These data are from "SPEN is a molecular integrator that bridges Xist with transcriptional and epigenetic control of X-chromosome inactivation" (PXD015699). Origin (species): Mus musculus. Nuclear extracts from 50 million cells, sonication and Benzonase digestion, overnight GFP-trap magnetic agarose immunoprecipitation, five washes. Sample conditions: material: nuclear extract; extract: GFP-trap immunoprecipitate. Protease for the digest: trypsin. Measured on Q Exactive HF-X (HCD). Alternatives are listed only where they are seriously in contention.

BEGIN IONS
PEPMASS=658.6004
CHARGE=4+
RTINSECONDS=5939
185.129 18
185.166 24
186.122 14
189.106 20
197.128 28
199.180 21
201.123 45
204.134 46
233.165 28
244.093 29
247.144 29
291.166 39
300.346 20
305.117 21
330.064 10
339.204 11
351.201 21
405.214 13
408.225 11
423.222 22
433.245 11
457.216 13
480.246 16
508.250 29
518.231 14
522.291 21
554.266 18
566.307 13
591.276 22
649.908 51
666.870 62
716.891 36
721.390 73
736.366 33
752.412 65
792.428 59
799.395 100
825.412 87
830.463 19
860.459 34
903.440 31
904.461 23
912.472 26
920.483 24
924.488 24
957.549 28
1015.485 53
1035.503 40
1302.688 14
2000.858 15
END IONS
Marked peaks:
204.13 y2+
291.17 y3+
716.89 y13++
752.41 y14++
860.46 y16++
799.40 b7+
912.47 b8+
1015.49 b9+
508.25 b9++
186.12 y2-H2O+
201.12 a2+
Potential peptides:
1) DLERGVEICIATPGRLIDFLESGK: 90%
Modifications: none
Precursor mass error: -0.5 ppm
Backbone bonds with an ion: 7 of 23
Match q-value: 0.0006
Order not shown by the fragments: D1-E7, T12-E21, G23-K24